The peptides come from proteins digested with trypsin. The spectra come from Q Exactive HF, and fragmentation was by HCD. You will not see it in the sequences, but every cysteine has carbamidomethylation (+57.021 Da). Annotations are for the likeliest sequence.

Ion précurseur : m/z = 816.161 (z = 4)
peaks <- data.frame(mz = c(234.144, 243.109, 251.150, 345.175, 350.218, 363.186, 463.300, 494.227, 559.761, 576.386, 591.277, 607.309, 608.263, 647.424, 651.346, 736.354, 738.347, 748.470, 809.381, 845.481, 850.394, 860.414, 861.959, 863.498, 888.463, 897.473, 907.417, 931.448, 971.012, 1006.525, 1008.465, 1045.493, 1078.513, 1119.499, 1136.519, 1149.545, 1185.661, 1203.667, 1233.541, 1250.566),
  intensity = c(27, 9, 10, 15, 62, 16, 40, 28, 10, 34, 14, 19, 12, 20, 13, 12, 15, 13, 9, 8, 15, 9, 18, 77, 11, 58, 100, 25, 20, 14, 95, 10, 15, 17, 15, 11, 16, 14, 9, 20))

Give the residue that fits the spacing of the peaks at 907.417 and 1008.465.
Here the gap is 101.048, a match for threonine (T) with its residue mass of 101.048.

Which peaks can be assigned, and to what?
907.417 [y8] | 1008.465 [y9] | 863.498 [b8] | 350.218 [b3] | 897.473 [b17++] | 463.300 [b4] | 576.386 [b5] | 494.227 [y4] | 234.144 [y2] | 971.012 [b18++] | 647.424 [b6] | 1250.566 [y11] | 607.309 [y5] | 861.959 [b16++] | 1119.499 [y10-NH3] | 363.186 [y3] | 1185.661 [b12-H2O] | 345.175 [y3-H2O] | 850.394 [y7] | 1136.519 [y10] | 1203.667 [b12] | 1006.525 [b19++] | 748.470 [b7] | 736.354 [y6] | 888.463 [b17-H2O++] | 251.150 [internal LH] | 559.761 [y10-H2O++] | 1233.541 [y11-NH3] | 243.109 [internal NQ] | 845.481 [b8-H2O]

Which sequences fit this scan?
1. VLHIIATDPGSVKDFEAFANQTGNELMESK, probability 99%

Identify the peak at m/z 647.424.
For m/z 647.424, the assignment is b6: the first 6 residues (VLHIIA), charge 1+.

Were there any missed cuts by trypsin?
The enzyme failed to cut after K13, giving a count of 1.

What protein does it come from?
Sulfurtransferase TusA family protein (JAY77_06065, A0A944QV83, Candidatus Thiodiazotropha), residues 34 to 63.

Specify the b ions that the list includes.
b3, b4, b5, b6, b7, b8, b12, b16, b17, b18 and b19.